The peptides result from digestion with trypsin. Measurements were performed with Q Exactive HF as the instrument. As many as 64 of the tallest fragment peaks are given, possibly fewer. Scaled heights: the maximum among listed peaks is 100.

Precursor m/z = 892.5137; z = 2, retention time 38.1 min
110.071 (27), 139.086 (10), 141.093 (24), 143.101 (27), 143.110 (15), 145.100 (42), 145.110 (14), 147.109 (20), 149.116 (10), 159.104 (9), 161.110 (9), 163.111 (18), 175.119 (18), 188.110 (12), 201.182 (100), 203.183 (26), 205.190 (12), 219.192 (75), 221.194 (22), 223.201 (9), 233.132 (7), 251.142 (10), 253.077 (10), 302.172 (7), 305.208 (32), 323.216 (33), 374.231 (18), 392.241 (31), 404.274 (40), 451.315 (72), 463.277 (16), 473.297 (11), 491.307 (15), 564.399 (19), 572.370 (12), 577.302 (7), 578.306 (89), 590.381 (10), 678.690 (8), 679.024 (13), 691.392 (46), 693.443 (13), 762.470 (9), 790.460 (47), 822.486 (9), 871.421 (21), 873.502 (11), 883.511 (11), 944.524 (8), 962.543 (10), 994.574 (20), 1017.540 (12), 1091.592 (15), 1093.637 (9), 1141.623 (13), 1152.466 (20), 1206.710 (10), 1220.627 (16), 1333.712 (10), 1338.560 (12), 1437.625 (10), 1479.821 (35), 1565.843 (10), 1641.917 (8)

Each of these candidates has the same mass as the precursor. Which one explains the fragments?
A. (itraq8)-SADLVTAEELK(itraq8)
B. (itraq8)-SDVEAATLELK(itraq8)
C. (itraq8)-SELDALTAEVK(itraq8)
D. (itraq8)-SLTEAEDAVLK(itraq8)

Final answer: A, (itraq8)-SADLVTAEELK(itraq8).

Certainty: 0.99
Matched peaks:
  578.31 b3
  451.32 y1
  790.46 b5
  691.39 b4
  392.24 b1
  994.57 y6
  564.40 y2
  1220.63 b9
  463.28 b2
  1091.59 b8
  693.44 y3
  873.50 b6-18
  883.51 parent-18^2
  962.54 b7
  1206.71 y8
  1333.71 b10
  1093.64 y7
  822.49 y4
  944.52 b7-18